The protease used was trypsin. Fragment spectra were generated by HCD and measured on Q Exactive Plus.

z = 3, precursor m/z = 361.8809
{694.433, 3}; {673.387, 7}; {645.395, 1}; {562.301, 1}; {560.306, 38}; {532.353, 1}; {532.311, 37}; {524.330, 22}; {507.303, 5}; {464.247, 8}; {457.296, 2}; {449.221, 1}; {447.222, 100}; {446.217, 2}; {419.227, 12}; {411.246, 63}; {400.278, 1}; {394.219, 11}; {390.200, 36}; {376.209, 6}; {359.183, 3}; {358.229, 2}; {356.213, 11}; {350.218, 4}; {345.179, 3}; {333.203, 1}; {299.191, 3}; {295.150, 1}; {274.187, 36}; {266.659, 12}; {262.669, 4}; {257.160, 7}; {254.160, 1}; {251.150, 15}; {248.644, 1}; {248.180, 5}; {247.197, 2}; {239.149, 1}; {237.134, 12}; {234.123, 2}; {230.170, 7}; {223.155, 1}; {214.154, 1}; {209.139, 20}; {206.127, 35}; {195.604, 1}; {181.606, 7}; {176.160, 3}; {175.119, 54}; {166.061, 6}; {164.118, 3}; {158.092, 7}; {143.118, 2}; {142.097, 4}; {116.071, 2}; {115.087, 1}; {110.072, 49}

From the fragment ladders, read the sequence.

The 3+ precursor ion, m/z 361.8809, has neutral mass 1082.621 Da.

y ladder (C-terminus first), start = water + proton (19.018):
y1 175.119: +156.101 = R
y2 274.187: +99.068 = V
y3 411.246: +137.059 = H
y4 524.330: +113.084 = L/I
y6 694.433: +170.103 = perhaps A + V, or G + L/I (order unknown)
Gap from the last y ion to MH+: 389.20 = C(+57.02) with the terminal +229.16

b ions, from the N-terminus, starting at a proton (1.007):
b1 390.200: +389.193 = C(+57.02) with the terminal +229.16
b2 447.222: +57.022 = G
b3 560.306: +113.084 = L/I
b4 673.387: +113.081 = L/I
Mass difference, last b ion to MH+ minus H2O: 392.23 = an unread stretch

[TMT6plex]-C[Carbamidomethyl]GIIHVR matches; calculated mass 1082.622 Da. The masses do not tell L from I, so that choice is not read from the ladders.

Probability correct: 0.99
Peak annotations: immonium H (110.072) | y1-NH3 (158.092) | y1 (175.119) | y3^2+ (206.127) | int(HV-CO) (209.139) | int(IH-CO) (223.155) | whole tag (230.170) | int(HV) (237.134) | int(IH) (251.150) | y2-NH3 (257.160) | y4^2+ (262.669) | y2 (274.187) | int(IHV) (350.218) | b1 (390.200) | y3-NH3 (394.219) | y3 (411.246) | a2 (419.227) | b2 (447.222) | y4-NH3 (507.303) | y4 (524.330) | a3 (532.311) | b3 (560.306) | a4 (645.395) | b4 (673.387) | y6 (694.433)